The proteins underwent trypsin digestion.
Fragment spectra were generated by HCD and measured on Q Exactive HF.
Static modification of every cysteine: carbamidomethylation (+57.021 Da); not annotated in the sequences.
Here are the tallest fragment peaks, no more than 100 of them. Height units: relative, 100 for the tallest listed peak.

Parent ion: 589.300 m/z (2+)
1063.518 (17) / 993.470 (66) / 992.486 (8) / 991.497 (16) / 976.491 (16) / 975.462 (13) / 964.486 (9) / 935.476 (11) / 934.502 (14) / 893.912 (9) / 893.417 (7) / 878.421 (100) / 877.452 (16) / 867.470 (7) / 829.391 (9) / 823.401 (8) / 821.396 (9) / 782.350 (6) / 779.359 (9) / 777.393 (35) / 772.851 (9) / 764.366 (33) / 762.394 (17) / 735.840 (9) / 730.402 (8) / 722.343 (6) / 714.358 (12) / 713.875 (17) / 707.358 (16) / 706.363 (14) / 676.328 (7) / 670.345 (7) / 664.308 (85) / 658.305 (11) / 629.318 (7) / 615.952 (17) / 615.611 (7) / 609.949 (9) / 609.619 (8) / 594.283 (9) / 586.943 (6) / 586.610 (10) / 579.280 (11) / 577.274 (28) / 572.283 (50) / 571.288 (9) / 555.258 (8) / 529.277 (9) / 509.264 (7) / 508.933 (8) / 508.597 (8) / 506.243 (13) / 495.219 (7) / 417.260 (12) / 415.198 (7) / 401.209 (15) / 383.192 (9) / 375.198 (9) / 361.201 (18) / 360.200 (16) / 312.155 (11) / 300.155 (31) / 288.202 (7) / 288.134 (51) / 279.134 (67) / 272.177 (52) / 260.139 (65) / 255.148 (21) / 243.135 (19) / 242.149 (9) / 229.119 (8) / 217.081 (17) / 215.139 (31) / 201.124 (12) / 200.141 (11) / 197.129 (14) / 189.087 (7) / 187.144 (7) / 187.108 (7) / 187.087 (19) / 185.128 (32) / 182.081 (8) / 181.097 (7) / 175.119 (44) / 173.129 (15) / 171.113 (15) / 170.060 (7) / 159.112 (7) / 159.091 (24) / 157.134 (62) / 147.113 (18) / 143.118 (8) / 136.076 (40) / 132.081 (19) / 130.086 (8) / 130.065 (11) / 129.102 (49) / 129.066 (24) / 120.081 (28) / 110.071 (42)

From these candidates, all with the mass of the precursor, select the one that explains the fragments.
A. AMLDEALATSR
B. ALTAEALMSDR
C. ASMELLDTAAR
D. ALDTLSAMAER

Option D: ALDTLSAMAER.

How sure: secure, 99%
Fragment matches:
a2+	157.134
y1+	175.119
b2+	185.128
b3+	300.155
y3+	375.198
b4-H2O+	383.192
y4+	506.243
y5+	577.274
y6+	664.308
y7+	777.393
y9-H2O+	975.462
y9+	993.470